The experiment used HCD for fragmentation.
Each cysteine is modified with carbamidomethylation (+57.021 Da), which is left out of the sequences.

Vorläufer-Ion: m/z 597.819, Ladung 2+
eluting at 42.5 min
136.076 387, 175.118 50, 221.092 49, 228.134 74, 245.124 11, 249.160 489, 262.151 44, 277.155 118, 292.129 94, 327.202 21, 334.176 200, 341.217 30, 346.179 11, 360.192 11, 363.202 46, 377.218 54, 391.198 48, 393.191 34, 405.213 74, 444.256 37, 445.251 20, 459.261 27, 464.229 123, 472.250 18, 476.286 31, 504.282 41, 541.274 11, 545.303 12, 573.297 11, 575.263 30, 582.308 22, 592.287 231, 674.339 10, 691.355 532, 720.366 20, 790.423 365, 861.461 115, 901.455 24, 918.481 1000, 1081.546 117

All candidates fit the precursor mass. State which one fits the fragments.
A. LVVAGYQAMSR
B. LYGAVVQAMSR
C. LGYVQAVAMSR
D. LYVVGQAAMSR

B; LYGAVVQAMSR. Matched b and y ions: 7 for A, 16 for B, 8 for C and 8 for D.

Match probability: 0.99
Peak labels:
  175.118 y1
  262.151 y2
  393.191 y3
  464.229 y4
  592.287 y5
  691.355 y6
  346.179 y6++
  790.423 y7
  861.461 y8
  918.481 y9
  1081.546 y10
  541.274 y10++
  277.155 b2
  334.176 b3
  405.213 b4
  504.282 b5
  245.124 y2-NH3
  575.263 y5-NH3
  901.455 y9-NH3
  249.160 a2
  377.218 a4
  476.286 a5
  221.092 internal YG
  228.134 internal VQ
  292.129 internal YGA
  327.202 internal VVQ
  391.198 internal YGAV
  136.076 Imm-Y